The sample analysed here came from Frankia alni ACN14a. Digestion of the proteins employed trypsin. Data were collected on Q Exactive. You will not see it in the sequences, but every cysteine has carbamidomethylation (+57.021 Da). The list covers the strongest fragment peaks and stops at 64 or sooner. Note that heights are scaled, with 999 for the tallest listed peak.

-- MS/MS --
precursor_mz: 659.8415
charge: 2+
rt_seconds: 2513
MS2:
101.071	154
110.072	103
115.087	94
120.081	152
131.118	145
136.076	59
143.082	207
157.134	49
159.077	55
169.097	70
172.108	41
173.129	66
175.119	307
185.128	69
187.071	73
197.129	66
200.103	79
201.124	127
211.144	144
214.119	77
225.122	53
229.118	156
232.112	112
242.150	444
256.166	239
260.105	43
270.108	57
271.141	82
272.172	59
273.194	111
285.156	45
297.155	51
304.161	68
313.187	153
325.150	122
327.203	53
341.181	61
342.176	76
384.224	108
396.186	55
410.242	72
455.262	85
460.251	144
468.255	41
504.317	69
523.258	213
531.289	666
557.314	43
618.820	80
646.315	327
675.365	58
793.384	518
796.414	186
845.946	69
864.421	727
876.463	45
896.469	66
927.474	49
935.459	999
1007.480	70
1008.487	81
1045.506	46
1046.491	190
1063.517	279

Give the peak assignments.
101.071 imm Q, 115.087 a2, 120.081 imm F, 143.082 b2, 157.134 internal-AL-CO, 159.077 internal-DA-CO, 172.108 internal-QA-CO, 175.119 y1, 185.128 internal-AL, 187.071 internal-DA, 200.103 internal-QA, 201.124 internal-VE-CO, 229.118 internal-VE, 242.150 internal-LQ, 256.166 b3, 271.141 internal-QAA, 304.161 y2, 313.187 internal-ALQ, 384.224 b4, 455.262 b5, 460.251 y4, 523.258 y10-H2O²⁺, 531.289 y5, 646.315 y6, 793.384 y7, 864.421 y8, 935.459 y9, 1045.506 y10-H2O, 1046.491 y10-NH3, 1063.517 y10

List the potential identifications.
AALQAAFDAGVER 0.99